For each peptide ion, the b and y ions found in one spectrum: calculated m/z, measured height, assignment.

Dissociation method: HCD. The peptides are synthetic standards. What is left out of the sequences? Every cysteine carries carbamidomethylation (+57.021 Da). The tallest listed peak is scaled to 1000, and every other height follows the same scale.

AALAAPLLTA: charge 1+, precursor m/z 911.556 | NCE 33
mz 143.081 intens 30 = b2+
mz 191.103 intens 50 = y2+
mz 256.166 intens 420 = b3+
mz 304.187 intens 210 = y3+
mz 327.203 intens 640 = b4+
mz 398.240 intens 360 = b5+
mz 495.293 intens 200 = b6+
mz 514.324 intens 1000 = y5+
mz 585.361 intens 130 = y6+
mz 608.377 intens 230 = b7+
mz 721.461 intens 90 = b8+
mz 822.508 intens 30 = b9+

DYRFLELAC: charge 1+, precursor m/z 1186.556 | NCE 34
mz 179.048 intens 100 = y1+
mz 250.086 intens 100 = y2+
mz 279.098 intens 130 = b2+
mz 363.170 intens 40 = y3+
mz 435.199 intens 240 = b3+
mz 492.212 intens 20 = y4+
mz 582.267 intens 60 = b4+
mz 605.296 intens 10 = y5+
mz 695.351 intens 50 = b5+
mz 824.394 intens 260 = b6+
mz 908.466 intens 40 = y7+
mz 937.478 intens 90 = b7+
mz 1008.515 intens 170 = b8+
mz 1071.529 intens 1000 = y8+

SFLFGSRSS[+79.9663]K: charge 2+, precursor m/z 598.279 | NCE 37
mz 147.113 intens 80 = y1+
mz 235.108 intens 1000 = b2+
mz 348.192 intens 170 = b3+
mz 424.687 intens 30 = y7++
mz 644.276 intens 20 = y5+
mz 701.298 intens 150 = y6+
mz 848.366 intens 170 = y7+
mz 961.450 intens 90 = y8+

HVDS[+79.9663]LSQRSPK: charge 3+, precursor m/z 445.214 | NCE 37
mz 147.113 intens 380 = y1+
mz 237.135 intens 1000 = b2+
mz 244.166 intens 500 = y2+
mz 331.198 intens 140 = y3+
mz 351.698 intens 150 = y6++
mz 352.162 intens 260 = b3+
mz 408.240 intens 90 = y7++
mz 487.299 intens 190 = y4+
mz 502.221 intens 60 = b8++
mz 615.357 intens 360 = y5+
mz 702.389 intens 830 = y6+
mz 815.473 intens 110 = y7+

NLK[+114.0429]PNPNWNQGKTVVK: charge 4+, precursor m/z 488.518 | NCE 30
mz 147.113 intens 330 = y1+
mz 173.128 intens 40 = y3++
mz 211.143 intens 30 = y6+++
mz 228.134 intens 180 = b2+
mz 246.181 intens 140 = y2+
mz 316.211 intens 30 = y6++
mz 389.714 intens 30 = b6++
mz 424.235 intens 880 = y11+++
mz 437.261 intens 90 = y8++
mz 446.297 intens 130 = y4+
mz 470.272 intens 610 = b3+
mz 494.600 intens 80 = y13+++
mz 530.301 intens 370 = y9++
mz 567.325 intens 70 = b4+
mz 569.297 intens 30 = b14+++
mz 575.313 intens 190 = y14+++
mz 587.322 intens 400 = y10++
mz 631.414 intens 170 = y6+
mz 635.849 intens 1000 = y11++
mz 681.368 intens 180 = b5+
mz 692.870 intens 100 = y12++
mz 741.397 intens 150 = y13++
mz 759.472 intens 90 = y7+
mz 873.515 intens 170 = y8+
mz 1059.595 intens 90 = y9+

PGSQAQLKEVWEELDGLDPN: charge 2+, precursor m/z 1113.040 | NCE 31
mz 133.061 intens 50 = y1+
mz 155.081 intens 10 = b2+
mz 230.114 intens 1000 = y2+
mz 242.114 intens 20 = b3+
mz 345.140 intens 270 = y3+
mz 370.172 intens 80 = b4+
mz 441.209 intens 50 = b5+
mz 515.246 intens 30 = y5+
mz 569.268 intens 100 = b6+
mz 630.273 intens 20 = y6+
mz 677.344 intens 10 = b12++
mz 682.352 intens 130 = b7+
mz 741.865 intens 60 = b13++
mz 743.357 intens 10 = y7+
mz 798.407 intens 40 = b14++
mz 810.447 intens 90 = b8+
mz 855.920 intens 80 = b15++
mz 884.431 intens 30 = b16++
mz 939.489 intens 90 = b9+
mz 940.973 intens 20 = b17++
mz 998.487 intens 100 = b18++
mz 1038.558 intens 190 = b10+
mz 1224.637 intens 60 = b11+
mz 1353.680 intens 50 = b12+
mz 1482.722 intens 40 = b13+
mz 1595.806 intens 20 = b14+
mz 1710.833 intens 20 = b15+
mz 1995.966 intens 20 = b18+

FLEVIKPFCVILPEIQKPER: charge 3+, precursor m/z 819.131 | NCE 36
mz 175.119 intens 80 = y1+
mz 261.160 intens 290 = b2+
mz 385.730 intens 30 = y6++
mz 390.202 intens 270 = b3+
mz 401.214 intens 170 = y3+
mz 450.251 intens 20 = y7++
mz 489.271 intens 190 = b4+
mz 498.777 intens 190 = y8++
mz 529.309 intens 110 = y4+
mz 555.319 intens 30 = y9++
mz 567.804 intens 20 = b9++
mz 602.355 intens 80 = b5+
mz 657.368 intens 130 = y5+
mz 770.452 intens 200 = y6+
mz 899.495 intens 90 = y7+
mz 927.519 intens 20 = y15++
mz 996.547 intens 1000 = y8+
mz 1109.631 intens 200 = y9+
mz 1134.602 intens 50 = b9+
mz 1222.715 intens 90 = y10+
mz 1233.670 intens 70 = b10+
mz 1321.784 intens 20 = y11+
mz 1346.754 intens 20 = b11+
mz 1481.814 intens 20 = y12+
mz 1725.936 intens 50 = y14+

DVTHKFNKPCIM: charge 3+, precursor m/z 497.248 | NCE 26
mz 150.058 intens 280 = y1+
mz 215.103 intens 180 = b2+
mz 263.142 intens 40 = y2+
mz 316.150 intens 30 = b3+
mz 364.690 intens 20 = b6++
mz 485.759 intens 30 = b8++
mz 519.267 intens 60 = y8++
mz 520.226 intens 40 = y4+
mz 534.285 intens 10 = b9++
mz 581.304 intens 30 = b5+
mz 587.797 intens 220 = y9++
mz 614.301 intens 170 = b10++
mz 638.320 intens 1000 = y10++
mz 648.321 intens 30 = y5+
mz 670.843 intens 370 = b11++
mz 687.855 intens 10 = y11++
mz 762.364 intens 40 = y6+
mz 842.416 intens 10 = b7+
mz 909.432 intens 50 = y7+
mz 1037.527 intens 50 = y8+

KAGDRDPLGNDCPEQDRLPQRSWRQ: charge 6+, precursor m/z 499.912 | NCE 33
mz 322.162 intens 40 = b6++
mz 370.688 intens 50 = b7++
mz 409.567 intens 40 = y9+++
mz 427.230 intens 100 = b8++
mz 447.909 intens 20 = y10+++
mz 455.741 intens 60 = b9++
mz 479.254 intens 20 = y7++
mz 490.596 intens 70 = y11+++
mz 512.762 intens 90 = b10++
mz 533.610 intens 100 = y12+++
mz 565.961 intens 1000 = y13+++
mz 570.276 intens 210 = b11++
mz 576.289 intens 10 = y4+
mz 613.847 intens 20 = y9++
mz 619.304 intens 60 = y14+++
mz 643.316 intens 30 = b6+
mz 657.646 intens 20 = y15+++